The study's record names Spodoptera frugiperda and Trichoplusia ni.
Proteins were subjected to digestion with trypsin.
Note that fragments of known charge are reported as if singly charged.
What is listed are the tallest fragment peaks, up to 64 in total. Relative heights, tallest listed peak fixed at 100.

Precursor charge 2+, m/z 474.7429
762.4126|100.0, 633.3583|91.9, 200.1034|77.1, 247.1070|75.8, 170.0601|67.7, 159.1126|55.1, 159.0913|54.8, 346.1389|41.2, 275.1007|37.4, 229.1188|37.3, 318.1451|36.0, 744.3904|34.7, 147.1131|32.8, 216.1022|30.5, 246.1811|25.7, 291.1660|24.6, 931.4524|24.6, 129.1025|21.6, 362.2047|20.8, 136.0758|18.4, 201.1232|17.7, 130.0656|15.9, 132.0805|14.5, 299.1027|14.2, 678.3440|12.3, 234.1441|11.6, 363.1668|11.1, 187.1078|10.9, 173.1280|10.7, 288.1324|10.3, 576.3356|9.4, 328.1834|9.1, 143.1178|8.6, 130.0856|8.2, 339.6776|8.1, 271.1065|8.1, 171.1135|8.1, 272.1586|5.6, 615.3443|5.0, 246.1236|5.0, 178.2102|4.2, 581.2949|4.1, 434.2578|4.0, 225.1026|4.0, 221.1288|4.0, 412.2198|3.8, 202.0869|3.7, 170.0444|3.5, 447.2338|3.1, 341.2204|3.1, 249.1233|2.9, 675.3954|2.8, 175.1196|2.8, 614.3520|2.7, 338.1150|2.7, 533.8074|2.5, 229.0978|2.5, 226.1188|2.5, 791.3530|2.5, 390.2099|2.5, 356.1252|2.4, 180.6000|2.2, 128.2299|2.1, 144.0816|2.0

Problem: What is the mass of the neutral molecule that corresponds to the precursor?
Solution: First m/z − 1.00728, then × 2: 947.471 Da.

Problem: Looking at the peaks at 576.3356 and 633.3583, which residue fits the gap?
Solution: Between the peaks lies a gap of 57.0227, matching glycine (G), for which the residue mass is 57.0215.

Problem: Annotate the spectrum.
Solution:
ion	m/z
y7	633.3583
imm(W)	159.0913
y8-18	744.3904
y1	147.1131
y3	291.1660
y1-18	129.1025
y4	362.2047
y2	234.1441
a2	288.1324
y6	576.3356
y1-17	130.0856
int. GTL	272.1586
y7-18	615.3443

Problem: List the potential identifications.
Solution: WEGTLAGSK
Assignment confidence: secure, 99%
Runners-up: nothing close

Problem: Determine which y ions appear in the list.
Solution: y1, y2, y3, y4, y6 and y7.

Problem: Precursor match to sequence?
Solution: The mass error is 0.0 ppm, as the calculated m/z is 474.7429.